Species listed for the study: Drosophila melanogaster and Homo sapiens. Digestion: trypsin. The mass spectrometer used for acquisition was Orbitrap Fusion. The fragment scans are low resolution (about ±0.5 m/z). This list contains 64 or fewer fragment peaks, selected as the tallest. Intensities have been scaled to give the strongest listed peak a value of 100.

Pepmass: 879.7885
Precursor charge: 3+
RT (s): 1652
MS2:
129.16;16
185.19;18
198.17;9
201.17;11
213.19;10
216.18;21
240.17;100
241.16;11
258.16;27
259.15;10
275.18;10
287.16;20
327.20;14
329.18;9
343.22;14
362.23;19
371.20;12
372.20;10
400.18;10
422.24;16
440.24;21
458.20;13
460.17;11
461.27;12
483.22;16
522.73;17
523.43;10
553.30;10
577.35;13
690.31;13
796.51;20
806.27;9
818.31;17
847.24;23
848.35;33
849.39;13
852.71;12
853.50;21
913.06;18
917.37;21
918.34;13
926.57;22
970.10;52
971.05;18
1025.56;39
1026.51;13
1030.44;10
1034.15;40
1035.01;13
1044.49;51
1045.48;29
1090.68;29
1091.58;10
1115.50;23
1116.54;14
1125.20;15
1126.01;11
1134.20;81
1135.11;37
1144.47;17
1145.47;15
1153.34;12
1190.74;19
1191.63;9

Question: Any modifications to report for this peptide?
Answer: Yes, the following: carbamidomethylation on C11.

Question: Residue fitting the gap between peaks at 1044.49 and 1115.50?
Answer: Gap 71.01: alanine (A), residue mass 71.04.

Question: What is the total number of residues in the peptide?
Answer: Its length is 25 residues.

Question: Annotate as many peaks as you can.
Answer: y(2)+ = 275.18 | y(3)+ = 362.23 | y(4)+ = 461.27 | y(6)+ = 690.31 | y(8)+ = 848.35 | y(10)+ = 1044.49 | y(10)++ = 522.73 | y(11)+ = 1115.50 | y(15)++ = 796.51 | y(16)++ = 852.71 | y(17)++ = 926.57 | y(18)++ = 970.10 | y(19)++ = 1034.15 | y(20)++ = 1090.68 | y(21)++ = 1134.20 | y(22)++ = 1190.74 | b(4)+ = 371.20 | b(5)+ = 458.20 | b(6)-H2O+ = 553.30 | b(3)+ or y(2)-NH3+ = 258.16 | y(8)+ 13C = 849.39 | y(10)+ 13C = 1045.48 | y(11)+ 13C = 1116.54

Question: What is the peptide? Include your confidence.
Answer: GTVISLQSFLC[Carbamidomethyl]NSDAPVGTTQVSKK
Confidence in the match: 99%